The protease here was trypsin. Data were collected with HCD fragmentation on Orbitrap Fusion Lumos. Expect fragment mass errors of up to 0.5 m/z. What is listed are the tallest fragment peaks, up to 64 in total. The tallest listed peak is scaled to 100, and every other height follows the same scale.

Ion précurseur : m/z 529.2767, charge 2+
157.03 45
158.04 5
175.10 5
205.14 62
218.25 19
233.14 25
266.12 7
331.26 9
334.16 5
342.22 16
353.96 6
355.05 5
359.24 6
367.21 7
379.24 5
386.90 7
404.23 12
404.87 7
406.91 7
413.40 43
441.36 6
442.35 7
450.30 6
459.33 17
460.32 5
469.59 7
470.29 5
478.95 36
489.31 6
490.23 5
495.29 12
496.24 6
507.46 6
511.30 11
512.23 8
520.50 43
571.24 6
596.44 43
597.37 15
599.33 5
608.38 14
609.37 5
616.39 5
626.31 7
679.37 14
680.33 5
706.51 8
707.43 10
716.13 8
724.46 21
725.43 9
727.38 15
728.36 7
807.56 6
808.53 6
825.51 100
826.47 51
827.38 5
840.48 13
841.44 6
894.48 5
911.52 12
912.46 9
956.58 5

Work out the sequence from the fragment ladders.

Precursor m/z 529.2767, charge 2+, neutral mass 1056.539 Da.

Reading from the C-terminal end, the y series starts at water plus a proton (19.018):
y2 218.25: +199.23 = maybe A + K/Q; order not shown
y3 331.26: +113.01 = L/I
y4 459.33: +128.07 = K/Q
y5 596.44: +137.11 = H
y6 724.46: +128.02 = K/Q
y7 825.51: +101.05 = T
y8 956.58: +131.07 = M
Whole peptide (MH+) minus the last y ion: 100.97 = T

In the b series, reading runs from the N-terminus and begins at a proton (1.007):
b2 233.14: +232.13 = maybe C + E, or M + T; order not shown
b3 334.16: +101.02 = T
b5 599.33: +265.17 = maybe H + K/Q; order not shown
b6 727.38: +128.05 = K/Q
b7 840.48: +113.10 = L/I
b8 911.52: +71.04 = A
Gap between the last b ion and the whole peptide (MH+, less water): 128.02 = K/Q

Peptide: TMTQHQLAK | calculated mass: 1056.539 Da. Caveat: nothing in these steps tells L from I or K from Q.

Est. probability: 99%
What each peak is: {"y2 +AK": 218.25, "y3 +L": 331.26, "y4 +Q": 459.33, "y5 +H": 596.44, "y6 +Q": 724.46, "y7 +T": 825.51, "y7++": 413.40, "y8 +M": 956.58, "y8++": 478.95, "b2 +TM": 233.14, "b3 +T": 334.16, "b5 +QH": 599.33, "b6 +Q": 727.38, "b7 +L": 840.48, "b8 +A": 911.52, "y4-H2O": 441.36, "y4-NH3": 442.35, "y6-NH3": 707.43, "y7-H2O": 807.56, "y7-NH3": 808.53, "b8-NH3": 894.48, "a2": 205.14, "parent-H2O++": 520.50, "y4 M+1": 460.32, "y5 M+1": 597.37, "y6 M+1": 725.43, "b6 M+1": 728.36, "y7 M+1": 826.47, "b7 M+1": 841.44}